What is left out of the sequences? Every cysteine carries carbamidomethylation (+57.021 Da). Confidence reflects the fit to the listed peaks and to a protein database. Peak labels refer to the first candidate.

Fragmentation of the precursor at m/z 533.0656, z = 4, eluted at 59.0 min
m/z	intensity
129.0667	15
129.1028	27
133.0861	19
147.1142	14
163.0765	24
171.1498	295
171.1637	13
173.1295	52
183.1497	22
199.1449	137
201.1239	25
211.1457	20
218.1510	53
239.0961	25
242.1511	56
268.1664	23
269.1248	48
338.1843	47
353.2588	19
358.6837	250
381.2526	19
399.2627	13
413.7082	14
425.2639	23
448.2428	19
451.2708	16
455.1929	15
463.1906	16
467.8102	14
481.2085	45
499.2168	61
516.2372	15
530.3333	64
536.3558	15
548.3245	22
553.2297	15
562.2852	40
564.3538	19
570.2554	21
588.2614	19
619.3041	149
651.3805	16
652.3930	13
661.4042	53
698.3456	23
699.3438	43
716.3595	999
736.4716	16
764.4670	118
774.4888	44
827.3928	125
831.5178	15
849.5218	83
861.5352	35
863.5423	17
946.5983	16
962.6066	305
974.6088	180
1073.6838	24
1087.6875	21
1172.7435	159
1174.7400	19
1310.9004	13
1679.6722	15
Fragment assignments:
147.1142  y1 +K
218.1510  y2 +A
448.2428  y4 +TE
562.2852  y5 +N
619.3041  y6 +G
716.3595  y7 +P
358.6837  y7^2
199.1449  b2 +VV
399.2627  b4 +SL
849.5218  b8
425.2639  b8^2
962.6066  b9 +L
530.3333  b10^2 +P
1172.7435  b11 +L
129.1028  y1-H2O
201.1239  y2-NH3
698.3456  y7-H2O
827.3928  y8-NH3
413.7082  y8-H2O^2
268.1664  b3-H2O
381.2526  b4-H2O
831.5178  b8-H2O
171.1498  a2
183.1497  internal LP-CO
211.1457  internal LP
242.1511  internal LQ
269.1248  internal PGN
338.1843  internal LSH
451.2708  internal LLSH
499.2168  internal PGNTE
570.2554  internal PGNTEA
Best match: VVSLLLSHLPLLQPGNTEAK
Confidence: very strong, 99%
Next best: none in contention
PTMs: none
Chemical formula: C97H165N25O28
Monoisotopic mass: 2128.2256 Da
Mass error: +3.6 ppm
Matched intensity: 76%
Backbone bonds with an ion: 12 of 19
Taxon: Homo sapiens
Neutral mass: 2128.233 Da

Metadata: Sample source (organism): Homo sapiens. Proteins were digested with trypsin. Fragmentation used: HCD.